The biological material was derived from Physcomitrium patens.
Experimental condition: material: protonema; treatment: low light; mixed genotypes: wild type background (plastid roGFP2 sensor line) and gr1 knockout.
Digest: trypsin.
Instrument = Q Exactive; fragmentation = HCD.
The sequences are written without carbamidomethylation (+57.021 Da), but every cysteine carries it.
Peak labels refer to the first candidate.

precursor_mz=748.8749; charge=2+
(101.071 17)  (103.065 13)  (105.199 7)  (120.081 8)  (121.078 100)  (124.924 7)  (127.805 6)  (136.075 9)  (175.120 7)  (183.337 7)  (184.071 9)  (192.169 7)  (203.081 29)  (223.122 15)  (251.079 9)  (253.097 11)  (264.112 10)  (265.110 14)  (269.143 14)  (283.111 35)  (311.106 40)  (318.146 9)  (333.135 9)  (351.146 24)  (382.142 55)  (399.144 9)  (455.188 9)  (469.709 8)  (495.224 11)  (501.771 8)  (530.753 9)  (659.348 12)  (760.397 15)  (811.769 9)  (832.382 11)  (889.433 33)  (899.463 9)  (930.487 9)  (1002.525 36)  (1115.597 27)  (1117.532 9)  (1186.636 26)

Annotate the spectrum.
175.120 → y1
659.348 → y6
760.397 → y7
889.433 → y8
1002.525 → y9
501.771 → y9 2+
1115.597 → y10
1186.636 → y11
311.106 → b2
382.142 → b3
495.224 → b4
318.146 → b3-CH4SO
283.111 → a2
101.071 → immonium Q
136.075 → immonium Y

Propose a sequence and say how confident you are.
M[Oxidation]YAIIETGGEQLR (prob. 99%)

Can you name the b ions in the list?
b2, b3 and b4.